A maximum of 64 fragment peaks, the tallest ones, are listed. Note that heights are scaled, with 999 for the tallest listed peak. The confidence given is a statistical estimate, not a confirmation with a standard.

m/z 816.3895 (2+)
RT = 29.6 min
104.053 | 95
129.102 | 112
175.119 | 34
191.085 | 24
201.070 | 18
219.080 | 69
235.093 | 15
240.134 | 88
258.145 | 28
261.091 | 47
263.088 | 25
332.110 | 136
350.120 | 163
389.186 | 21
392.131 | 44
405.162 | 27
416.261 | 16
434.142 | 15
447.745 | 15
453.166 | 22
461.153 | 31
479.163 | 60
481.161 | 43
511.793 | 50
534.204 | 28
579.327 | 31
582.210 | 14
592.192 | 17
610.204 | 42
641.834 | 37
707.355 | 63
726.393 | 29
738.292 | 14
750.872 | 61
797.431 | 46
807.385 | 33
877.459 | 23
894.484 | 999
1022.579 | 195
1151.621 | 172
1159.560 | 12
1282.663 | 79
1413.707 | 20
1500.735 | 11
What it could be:
- MSMMEKPAFYQLR | 99%
Mods: none
Chemical formula: C72H114N18O19S3
Calculated monoisotopic mass: 1630.7670 Da
Mass error: -1.5 ppm
Intensity explained: 93%
Bond coverage: 11 of 12
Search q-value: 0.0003
Protein: Uncharacterized protein (Celly_3159, F0RE21)
Protein positions: 221-233
Protein's organism: Cellulophaga lytica
Termini: one end was not made by the enzyme
Residues whose order the peaks leave open: Q11-L12
Assigned peaks: y7 = 894.48, y8 = 1022.58, y9 = 1151.62, b3 = 350.12, b3-H2O = 332.11, imm. M = 104.05, int. EK-H2O = 240.13, y10 = 1282.66, b2 = 219.08, y11²⁺ = 707.36, y12²⁺ = 750.87, int. SMME = 479.16, y8²⁺ = 511.79, int. ME = 261.09, y6 = 797.43, int. MME = 392.13, b4 = 481.16, b5 = 610.20, y10²⁺ = 641.83, y1 = 175.12, precursor-H2O²⁺ = 807.39, y4 = 579.33, y5 = 726.39, int. EK = 258.15, int. MM = 263.09, a2 = 191.09, y7-NH3 = 877.46, a4 = 453.17, int. MEK = 389.19, y11 = 1413.71, b2-H2O = 201.07, b5-H2O = 592.19, y3 = 416.26, y7²⁺ = 447.75, int. MM-CO = 235.09, a5 = 582.21, b6 = 738.29, y12 = 1500.74

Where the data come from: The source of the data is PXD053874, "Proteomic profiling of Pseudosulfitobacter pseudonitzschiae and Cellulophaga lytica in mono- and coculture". Organisms in this study: Cellulophaga lytica and Pseudosulfitobacter pseudonitzschiae. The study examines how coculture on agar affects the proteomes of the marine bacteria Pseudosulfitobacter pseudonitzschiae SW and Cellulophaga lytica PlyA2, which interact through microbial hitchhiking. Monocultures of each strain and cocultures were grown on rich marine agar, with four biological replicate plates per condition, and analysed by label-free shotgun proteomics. Sample conditions: material: cells from agar colonies; medium: RMAR agar (1.2% agar). Digested with trypsin. Fragmentation: HCD; instrument: Orbitrap Exploris 480.